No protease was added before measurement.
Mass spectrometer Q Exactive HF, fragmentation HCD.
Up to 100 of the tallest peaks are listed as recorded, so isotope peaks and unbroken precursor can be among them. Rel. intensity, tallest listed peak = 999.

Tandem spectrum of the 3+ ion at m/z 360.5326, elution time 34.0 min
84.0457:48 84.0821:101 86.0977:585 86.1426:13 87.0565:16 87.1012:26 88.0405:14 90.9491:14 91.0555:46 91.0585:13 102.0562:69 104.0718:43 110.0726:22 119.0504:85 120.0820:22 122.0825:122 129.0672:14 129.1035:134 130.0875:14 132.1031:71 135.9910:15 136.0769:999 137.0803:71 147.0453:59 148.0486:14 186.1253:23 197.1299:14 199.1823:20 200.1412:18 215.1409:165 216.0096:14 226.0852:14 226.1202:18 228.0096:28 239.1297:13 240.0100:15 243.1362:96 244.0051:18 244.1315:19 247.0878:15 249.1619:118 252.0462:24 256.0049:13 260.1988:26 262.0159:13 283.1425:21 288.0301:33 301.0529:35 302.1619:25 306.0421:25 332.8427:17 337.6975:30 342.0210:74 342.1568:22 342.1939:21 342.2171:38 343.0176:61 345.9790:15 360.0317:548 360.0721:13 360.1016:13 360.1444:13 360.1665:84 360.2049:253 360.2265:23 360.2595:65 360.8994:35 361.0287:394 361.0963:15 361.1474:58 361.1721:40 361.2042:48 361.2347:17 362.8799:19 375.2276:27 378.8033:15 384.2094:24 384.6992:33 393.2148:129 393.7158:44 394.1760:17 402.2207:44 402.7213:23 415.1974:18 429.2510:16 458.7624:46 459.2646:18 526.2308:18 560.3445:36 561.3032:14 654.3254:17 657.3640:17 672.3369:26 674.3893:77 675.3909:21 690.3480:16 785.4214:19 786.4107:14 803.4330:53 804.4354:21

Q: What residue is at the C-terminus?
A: It is leucine or isoleucine (L/I).

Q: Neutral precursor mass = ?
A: Subtract 1.00728 from the m/z and multiply the result by 3: 1078.576 Da.

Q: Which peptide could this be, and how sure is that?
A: YLENGKDKL
Conf.: 0.99

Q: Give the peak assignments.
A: 84.0457 (immonium E-H2O), 84.0821 (immonium K-NH3), 86.0977 (immonium L/I), 87.0565 (immonium N), 87.1012 (immonium L/I 13C), 88.0405 (immonium D), 102.0562 (immonium E), 132.1031 (y1), 136.0769 (immonium Y), 137.0803 (immonium Y 13C), 186.1253 (GK internal), 215.1409 (LE-CO internal), 243.1362 (LE internal), 244.1315 (KD internal), 249.1619 (a2), 260.1988 (y2), 337.6975 (y6^2), 375.2276 (y3), 393.2148 (y7-H2O^2), 393.7158 (y7-H2O^2 13C), 402.2207 (y7^2), 402.7213 (y7^2 13C), 415.1974 (NGKD internal), 429.2510 (GKDK internal), 458.7624 (y8^2), 459.2646 (y8^2 13C), 560.3445 (y5), 657.3640 (y6-NH3), 674.3893 (y6), 675.3909 (y6 13C), 785.4214 (y7-H2O), 786.4107 (y7-NH3), 803.4330 (y7), 804.4354 (y7 13C)